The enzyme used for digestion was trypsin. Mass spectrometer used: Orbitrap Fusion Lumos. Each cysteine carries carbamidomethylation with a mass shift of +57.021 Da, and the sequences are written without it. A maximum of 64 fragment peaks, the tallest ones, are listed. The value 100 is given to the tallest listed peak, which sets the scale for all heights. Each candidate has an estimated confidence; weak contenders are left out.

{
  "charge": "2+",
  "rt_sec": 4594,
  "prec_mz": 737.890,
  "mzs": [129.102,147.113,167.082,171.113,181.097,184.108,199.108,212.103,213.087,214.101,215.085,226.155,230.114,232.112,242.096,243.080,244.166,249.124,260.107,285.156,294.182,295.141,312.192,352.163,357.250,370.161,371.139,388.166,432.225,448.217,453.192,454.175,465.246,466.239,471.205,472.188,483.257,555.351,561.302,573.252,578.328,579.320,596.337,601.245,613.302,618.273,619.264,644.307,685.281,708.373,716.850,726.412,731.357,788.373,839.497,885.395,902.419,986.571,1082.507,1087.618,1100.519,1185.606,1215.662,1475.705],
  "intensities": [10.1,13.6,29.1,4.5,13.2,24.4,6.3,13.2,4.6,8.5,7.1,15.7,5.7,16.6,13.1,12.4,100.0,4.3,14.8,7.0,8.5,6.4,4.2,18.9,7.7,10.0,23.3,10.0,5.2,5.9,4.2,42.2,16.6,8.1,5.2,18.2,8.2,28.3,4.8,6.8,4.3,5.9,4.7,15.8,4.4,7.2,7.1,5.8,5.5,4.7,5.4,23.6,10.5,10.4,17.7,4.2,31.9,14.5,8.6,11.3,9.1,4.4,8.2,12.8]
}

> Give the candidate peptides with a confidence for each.
QMQTFLGNPTIPK
Est. probability: 99%

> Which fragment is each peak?
y1 (147.113) | y2 (244.166) | y3 (357.250) | y5 (555.351) | y7 (726.412) | y8 (839.497) | y9 (986.571) | y10 (1087.618) | y11 (1215.662) | b2 (260.107) | b3 (388.166) | y1-H2O (129.102) | y2-H2O (226.155) | b2-H2O (242.096) | b2-NH3 (243.080) | b3-NH3 (371.139) | b4-H2O (471.205) | b4-NH3 (472.188) | b5-H2O (618.273) | b6-H2O (731.357) | b7-H2O (788.373) | b8-H2O (902.419) | b10-H2O (1100.519) | a2 (232.112) | internal LG (171.113) | internal PT-H2O (181.097) | internal NP-CO (184.108) | internal PT (199.108) | internal NP (212.103) | internal QT (230.114) | internal TF (249.124) | internal LGN (285.156) | internal PTI-H2O (294.182) | internal PTI (312.192) | internal FLGN (432.225)

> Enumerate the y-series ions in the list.
y1, y2, y3, y5, y7, y8, y9, y10 and y11.

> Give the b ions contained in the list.
b2 and b3.

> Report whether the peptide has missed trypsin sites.
No.